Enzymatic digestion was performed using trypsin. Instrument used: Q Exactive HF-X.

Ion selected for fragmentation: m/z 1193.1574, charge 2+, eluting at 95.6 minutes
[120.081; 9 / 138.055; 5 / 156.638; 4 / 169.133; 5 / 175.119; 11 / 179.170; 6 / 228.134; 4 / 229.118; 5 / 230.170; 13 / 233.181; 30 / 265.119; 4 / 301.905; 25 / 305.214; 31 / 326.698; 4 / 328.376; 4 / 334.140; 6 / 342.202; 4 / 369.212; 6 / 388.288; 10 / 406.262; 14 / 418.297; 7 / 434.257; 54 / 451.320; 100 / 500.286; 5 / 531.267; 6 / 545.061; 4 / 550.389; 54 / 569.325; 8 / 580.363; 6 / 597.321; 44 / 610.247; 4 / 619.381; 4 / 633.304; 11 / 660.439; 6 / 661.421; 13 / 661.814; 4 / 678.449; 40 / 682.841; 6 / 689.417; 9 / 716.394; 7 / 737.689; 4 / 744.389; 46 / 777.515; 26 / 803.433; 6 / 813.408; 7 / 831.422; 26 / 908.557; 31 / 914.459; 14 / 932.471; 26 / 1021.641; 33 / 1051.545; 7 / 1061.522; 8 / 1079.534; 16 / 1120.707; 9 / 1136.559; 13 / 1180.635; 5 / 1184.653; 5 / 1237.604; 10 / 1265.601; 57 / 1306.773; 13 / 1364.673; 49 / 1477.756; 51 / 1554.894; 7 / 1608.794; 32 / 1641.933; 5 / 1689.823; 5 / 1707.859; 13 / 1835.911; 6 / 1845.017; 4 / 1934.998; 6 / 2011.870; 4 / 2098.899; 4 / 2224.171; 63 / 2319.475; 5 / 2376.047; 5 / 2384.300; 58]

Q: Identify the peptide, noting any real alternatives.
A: (tmtpro)-EYFSTFGEVLMVQVK(tmtpro), secure

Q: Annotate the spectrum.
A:
- 120.081: immonium F
- 228.134: internal VQ
- 229.118: internal EV
- 305.214: cleaved tag
- 334.140: internal FGE
- 342.202: internal EVL
- 406.262: a1
- 434.257: b1
- 451.320: y1
- 550.389: y2
- 569.325: a2
- 597.321: b2
- 660.439: y3-H2O
- 661.421: y3-NH3
- 678.449: y3
- 716.394: a3
- 744.389: b3
- 777.515: y4
- 813.408: b4-H2O
- 831.422: b4
- 908.557: y5
- 914.459: b5-H2O
- 932.471: b5
- 1021.641: y6
- 1051.545: a6
- 1061.522: b6-H2O
- 1079.534: b6
- 1120.707: y7
- 1136.559: b7
- 1184.653: precursor-NH3 2+
- 1237.604: a8
- 1265.601: b8
- 1306.773: y9
- 1364.673: b9
- 1477.756: b10
- 1554.894: y11
- 1608.794: b11
- 1641.933: y12
- 1707.859: b12
- 1835.911: b13
- 1934.998: b14